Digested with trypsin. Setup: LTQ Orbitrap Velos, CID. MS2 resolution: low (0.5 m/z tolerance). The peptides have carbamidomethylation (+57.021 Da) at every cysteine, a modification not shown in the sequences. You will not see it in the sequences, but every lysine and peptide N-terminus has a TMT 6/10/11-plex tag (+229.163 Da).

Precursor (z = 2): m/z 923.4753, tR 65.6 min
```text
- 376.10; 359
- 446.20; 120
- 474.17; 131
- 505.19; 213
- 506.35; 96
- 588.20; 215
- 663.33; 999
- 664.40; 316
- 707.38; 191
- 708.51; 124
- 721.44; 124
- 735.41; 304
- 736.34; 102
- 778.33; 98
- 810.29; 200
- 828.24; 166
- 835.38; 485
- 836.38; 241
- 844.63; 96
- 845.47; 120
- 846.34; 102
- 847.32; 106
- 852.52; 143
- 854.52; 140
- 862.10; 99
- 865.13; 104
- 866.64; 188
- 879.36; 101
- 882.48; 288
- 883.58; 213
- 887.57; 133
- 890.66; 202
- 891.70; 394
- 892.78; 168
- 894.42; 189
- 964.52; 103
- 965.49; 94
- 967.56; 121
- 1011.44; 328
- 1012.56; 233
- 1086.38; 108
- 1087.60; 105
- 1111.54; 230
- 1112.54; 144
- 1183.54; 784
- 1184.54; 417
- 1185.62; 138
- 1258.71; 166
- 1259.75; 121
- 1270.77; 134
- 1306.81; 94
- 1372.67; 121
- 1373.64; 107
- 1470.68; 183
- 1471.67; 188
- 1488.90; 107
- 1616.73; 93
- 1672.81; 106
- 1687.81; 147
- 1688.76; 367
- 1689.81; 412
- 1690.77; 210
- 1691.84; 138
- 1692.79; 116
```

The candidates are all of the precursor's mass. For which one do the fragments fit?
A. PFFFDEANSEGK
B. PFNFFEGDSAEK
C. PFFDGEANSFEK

PFNFFEGDSAEK, candidate B. Matched fragment ions of the b and y series: 6 for A, 17 for B and 6 for C.

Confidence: confident
Ions assigned:
376.10 → y1
505.19 → y2
663.33 → y4
778.33 → y5
835.38 → y6
964.52 → y7
1111.54 → y8
1258.71 → y9
1372.67 → y10
474.17 → b2
588.20 → b3
735.41 → b4
882.48 → b5
1011.44 → b6
1183.54 → b8
1470.68 → b11
446.20 → a2
707.38 → a4
854.52 → a5
506.35 → y2+i
664.40 → y4+i
736.34 → b4+i
836.38 → y6+i
1012.56 → b6+i
1112.54 → y8+i
1184.54 → b8+i
1259.75 → y9+i
1373.64 → y10+i
1471.67 → b11+i